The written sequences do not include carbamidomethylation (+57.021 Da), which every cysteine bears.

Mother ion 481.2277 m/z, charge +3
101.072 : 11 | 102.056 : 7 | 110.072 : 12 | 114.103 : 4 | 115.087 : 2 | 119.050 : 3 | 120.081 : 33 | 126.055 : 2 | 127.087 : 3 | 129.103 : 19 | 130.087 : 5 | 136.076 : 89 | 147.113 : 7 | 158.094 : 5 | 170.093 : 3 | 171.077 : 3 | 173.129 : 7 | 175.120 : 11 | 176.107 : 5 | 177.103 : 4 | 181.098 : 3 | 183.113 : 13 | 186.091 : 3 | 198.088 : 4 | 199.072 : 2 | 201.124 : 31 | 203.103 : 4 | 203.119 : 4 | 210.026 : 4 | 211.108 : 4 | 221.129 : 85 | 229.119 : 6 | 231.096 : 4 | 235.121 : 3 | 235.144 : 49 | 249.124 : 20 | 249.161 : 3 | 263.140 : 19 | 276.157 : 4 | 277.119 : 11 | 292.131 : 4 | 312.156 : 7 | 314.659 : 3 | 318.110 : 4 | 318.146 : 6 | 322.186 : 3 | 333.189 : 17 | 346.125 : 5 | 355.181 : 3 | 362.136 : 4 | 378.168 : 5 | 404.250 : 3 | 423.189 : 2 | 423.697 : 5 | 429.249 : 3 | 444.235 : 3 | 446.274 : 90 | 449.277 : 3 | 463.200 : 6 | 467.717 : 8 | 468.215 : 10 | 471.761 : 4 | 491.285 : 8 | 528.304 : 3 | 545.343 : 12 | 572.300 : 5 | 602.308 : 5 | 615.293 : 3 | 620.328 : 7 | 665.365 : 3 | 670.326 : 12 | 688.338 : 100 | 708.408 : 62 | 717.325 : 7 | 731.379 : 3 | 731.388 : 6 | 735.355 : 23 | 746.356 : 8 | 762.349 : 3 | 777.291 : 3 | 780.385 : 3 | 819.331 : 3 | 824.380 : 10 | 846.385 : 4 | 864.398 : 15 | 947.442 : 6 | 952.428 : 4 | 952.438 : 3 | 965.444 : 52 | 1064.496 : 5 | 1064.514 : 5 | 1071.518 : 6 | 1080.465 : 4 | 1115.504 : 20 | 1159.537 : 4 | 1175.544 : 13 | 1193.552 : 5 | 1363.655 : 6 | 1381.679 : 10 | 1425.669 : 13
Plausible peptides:
  TFEVTEDESKEK, 0.99
Formula: C61H96N14O26 | Theoretical neutral mass: 1440.6620 Da | Precursor error: -0.5 ppm | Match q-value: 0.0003
Marked peaks: 147.11 y1, 276.16 y2, 404.25 y3, 491.29 y4, 620.33 y5, 735.36 y6, 864.40 y7, 965.44 y8, 1064.51 y9, 1193.55 y10, 249.12 b2, 378.17 b3, 129.10 y1-H2O, 130.09 y1-NH3, 846.39 y7-H2O, 423.70 y7-H2O++, 947.44 y8-H2O, 1175.54 y10-H2O, 221.13 a2, 346.13 internal-TED, 102.06 imm E, 120.08 imm F

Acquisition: Sample: Enterobacter cloacae. Conditions of this sample: strain: ATCC 23355; material: cell lysate; extract: streptavidin enrichment of click-labelled proteins. The digest was prepared with trypsin. The peptides were measured on Q Exactive Plus. Fragment m/z values are singly charged equivalents where a charge could be assigned, and as recorded otherwise.